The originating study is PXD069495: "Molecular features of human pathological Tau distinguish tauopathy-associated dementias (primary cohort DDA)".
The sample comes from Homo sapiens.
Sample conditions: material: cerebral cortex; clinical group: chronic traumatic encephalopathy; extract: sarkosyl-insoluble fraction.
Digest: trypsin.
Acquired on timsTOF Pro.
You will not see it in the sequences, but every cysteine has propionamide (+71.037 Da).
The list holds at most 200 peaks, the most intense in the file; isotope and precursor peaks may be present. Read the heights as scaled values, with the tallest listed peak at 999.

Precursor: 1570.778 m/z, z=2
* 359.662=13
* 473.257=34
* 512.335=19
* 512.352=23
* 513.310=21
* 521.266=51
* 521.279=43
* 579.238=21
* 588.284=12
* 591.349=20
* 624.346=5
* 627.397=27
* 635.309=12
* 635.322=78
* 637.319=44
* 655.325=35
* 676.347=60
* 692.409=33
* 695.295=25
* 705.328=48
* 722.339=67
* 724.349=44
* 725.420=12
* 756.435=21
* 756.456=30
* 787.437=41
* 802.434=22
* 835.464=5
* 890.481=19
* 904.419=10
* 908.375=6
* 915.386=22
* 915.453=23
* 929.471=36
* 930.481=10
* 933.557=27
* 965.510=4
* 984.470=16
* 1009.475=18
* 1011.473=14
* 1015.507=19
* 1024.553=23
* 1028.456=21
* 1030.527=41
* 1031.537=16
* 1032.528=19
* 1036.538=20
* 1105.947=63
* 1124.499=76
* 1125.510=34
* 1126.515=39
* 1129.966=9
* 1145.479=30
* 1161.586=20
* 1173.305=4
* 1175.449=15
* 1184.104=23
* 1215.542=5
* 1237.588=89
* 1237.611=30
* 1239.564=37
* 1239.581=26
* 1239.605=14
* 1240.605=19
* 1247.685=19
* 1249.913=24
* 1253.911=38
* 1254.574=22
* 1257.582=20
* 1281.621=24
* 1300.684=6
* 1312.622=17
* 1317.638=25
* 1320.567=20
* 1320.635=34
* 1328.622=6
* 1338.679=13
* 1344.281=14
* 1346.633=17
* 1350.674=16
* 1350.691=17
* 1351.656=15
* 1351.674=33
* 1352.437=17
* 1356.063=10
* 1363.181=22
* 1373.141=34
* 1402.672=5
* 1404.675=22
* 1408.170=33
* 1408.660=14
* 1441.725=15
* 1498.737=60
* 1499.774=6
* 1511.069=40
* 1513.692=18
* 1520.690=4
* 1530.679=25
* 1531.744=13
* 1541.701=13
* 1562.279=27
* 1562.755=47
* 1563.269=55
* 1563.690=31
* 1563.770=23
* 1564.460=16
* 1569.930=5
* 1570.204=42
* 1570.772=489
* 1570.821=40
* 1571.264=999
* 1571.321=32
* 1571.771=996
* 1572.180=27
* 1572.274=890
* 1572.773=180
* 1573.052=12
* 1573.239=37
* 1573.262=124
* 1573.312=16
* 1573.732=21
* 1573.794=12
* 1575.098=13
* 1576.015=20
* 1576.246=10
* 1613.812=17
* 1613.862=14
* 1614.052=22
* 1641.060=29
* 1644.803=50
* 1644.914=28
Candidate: LLTALNECTEWGQIFILDCLSNYNPK
Est. probability: 0.90
Not ruled out: -
Mods: only the fixed ones | Molecular formula: C141H218N34O43S2 | Theoretical neutral mass: 3139.5358 Da | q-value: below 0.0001 | Protein match: AP-2 complex subunit beta (AP2B1, P63010) | Position in protein: 207-232 | Precursor neutral mass: 3139.541 Da | Residues whose order the peaks leave open: L1-L5, N6-C8, E10-G12, Q13-F15, C19-L20, Y23-K26
Fragment ions: 521.266 = y4, 635.309 = y5, 722.339 = y6, 1009.475 = y8, 1124.499 = y9, 1237.588 = y10, 1350.674 = y11, 512.352 = b5, 929.471 = b8, 1030.527 = b9, 1402.672 = b12, 705.328 = y6-17, 1328.622 = b11-17, 1513.692 = b13-17, 1562.279 = prec-17^2+, 1570.772 = prec^2+, 930.481 = b8 isotope, 1031.537 = b9 isotope, 1125.510 = y9 isotope, 1126.515 = y9 2nd isotope, 1571.264 = prec^2+ isotope, 1571.771 = prec^2+ 2nd isotope, 1572.274 = prec^2+ 3rd isotope